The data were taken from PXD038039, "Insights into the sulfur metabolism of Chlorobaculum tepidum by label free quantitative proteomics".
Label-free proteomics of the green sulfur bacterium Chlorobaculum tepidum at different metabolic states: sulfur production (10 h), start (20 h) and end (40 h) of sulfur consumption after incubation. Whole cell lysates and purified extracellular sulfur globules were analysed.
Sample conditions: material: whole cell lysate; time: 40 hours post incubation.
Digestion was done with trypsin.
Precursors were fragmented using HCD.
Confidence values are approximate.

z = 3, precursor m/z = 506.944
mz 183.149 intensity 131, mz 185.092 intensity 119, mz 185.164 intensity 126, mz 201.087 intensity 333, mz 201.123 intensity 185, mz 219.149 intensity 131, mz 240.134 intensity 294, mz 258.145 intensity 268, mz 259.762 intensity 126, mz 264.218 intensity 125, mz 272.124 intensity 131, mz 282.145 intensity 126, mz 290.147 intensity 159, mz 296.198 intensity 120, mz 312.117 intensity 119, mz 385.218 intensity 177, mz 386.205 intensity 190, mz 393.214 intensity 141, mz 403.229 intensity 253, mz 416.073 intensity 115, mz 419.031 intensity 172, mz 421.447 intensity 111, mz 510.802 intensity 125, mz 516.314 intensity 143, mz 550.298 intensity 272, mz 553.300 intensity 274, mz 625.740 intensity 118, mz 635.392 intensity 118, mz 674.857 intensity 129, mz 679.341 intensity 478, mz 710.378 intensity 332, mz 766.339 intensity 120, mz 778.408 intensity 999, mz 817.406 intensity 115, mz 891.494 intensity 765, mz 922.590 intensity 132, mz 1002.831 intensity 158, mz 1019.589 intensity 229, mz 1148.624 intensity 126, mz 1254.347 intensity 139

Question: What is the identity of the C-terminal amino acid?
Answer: Arginine, symbol R.

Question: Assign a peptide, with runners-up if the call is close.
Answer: VAEAEKIVEFIDR
Assignment confidence: 99%

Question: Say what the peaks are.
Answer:
778.41: y6
891.49: y7
679.34: y5
201.09: int. AE
710.38: y12 2+
240.13: int. EK-H2O
550.30: y4
258.15: int. EK
403.23: y3
1019.59: y8
386.21: y3-NH3
385.22: y3-H2O
290.15: y2
272.12: int. AEA
674.86: y11 2+
282.15: b3-H2O
1148.62: y9

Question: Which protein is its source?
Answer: Serine hydroxymethyltransferase (glyA, Q8KC36), residues 391 to 403.

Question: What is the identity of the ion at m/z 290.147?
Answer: The annotation at m/z 290.147 is y2, which stands for the last 2 residues (DR), charge 1+.

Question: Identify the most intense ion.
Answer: That peak, m/z 778.408, is y6: the last 6 residues (VEFIDR), charge 1+.

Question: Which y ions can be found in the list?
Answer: y2, y3, y4, y5, y6, y7, y8, y9, y11 and y12.